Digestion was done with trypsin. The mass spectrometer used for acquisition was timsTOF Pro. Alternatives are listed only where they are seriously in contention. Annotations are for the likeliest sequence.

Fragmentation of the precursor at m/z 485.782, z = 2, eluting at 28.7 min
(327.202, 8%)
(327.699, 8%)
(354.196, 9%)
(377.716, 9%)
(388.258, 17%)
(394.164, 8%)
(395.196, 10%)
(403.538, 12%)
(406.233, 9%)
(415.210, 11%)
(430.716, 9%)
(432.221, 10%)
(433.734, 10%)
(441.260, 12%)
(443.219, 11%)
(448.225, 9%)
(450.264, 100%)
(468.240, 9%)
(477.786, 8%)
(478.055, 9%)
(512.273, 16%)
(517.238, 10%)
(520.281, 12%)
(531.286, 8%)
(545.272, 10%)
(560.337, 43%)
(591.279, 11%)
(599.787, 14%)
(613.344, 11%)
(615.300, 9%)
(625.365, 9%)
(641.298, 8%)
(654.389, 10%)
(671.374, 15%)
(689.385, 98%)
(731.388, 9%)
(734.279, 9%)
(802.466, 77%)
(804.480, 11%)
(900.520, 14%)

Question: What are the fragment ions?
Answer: 388.258 (y3 +LQK); 560.337 (y5 +TA); 689.385 (y6 +E); 802.466 (y7 +I); 450.264 (y8++ +P); 512.273 (b5); 671.374 (y6-H2O); 441.260 (y8-H2O++)

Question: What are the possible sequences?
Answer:
1. APIETALQK (confidence 99%)

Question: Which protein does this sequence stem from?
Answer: Chaperone protein DnaK (dnaK, A0A076IPJ1), residues 557 to 565.

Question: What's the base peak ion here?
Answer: m/z 450.264 is assigned as y8++, that is, the last 8 residues (PIETALQK), charge 2+.